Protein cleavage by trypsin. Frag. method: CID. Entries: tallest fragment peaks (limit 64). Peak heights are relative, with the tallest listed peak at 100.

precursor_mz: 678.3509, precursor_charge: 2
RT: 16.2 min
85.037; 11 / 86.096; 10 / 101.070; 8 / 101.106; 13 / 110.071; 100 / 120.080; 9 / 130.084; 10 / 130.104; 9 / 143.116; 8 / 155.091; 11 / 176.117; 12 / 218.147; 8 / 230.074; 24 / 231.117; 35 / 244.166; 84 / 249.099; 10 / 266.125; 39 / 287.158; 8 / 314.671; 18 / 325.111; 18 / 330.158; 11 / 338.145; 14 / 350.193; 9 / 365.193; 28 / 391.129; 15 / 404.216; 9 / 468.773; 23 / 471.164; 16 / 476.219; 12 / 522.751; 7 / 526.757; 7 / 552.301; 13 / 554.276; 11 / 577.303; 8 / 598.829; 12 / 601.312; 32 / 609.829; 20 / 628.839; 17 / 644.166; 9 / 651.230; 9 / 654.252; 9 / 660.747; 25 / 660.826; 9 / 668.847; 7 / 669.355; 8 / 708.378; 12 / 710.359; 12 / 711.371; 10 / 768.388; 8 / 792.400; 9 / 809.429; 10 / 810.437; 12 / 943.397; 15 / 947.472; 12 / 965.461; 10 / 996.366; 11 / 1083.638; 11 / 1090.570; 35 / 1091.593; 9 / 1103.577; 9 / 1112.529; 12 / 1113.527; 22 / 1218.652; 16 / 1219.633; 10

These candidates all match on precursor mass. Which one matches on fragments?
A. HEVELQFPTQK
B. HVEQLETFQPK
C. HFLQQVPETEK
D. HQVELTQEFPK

D
Matched b and y ions by option: 2 for A, 4 for B, 2 for C and 9 for D.

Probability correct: 0.99
Fragment assignments: 244.166 [y2], 1090.570 [y9], 1218.652 [y10], 609.829 [y10++], 266.125 [b2], 365.193 [b3], 708.378 [b6], 965.461 [b8], 1112.529 [b9], 130.084 [y1-NH3], 601.312 [y10-NH3++], 249.099 [b2-NH3], 476.219 [b4-H2O], 947.472 [b8-H2O], 669.355 [precursor-H2O++], 86.096 [immonium L/I], 101.070 [immonium Q], 101.106 [immonium K], 110.071 [immonium H], 120.080 [immonium F]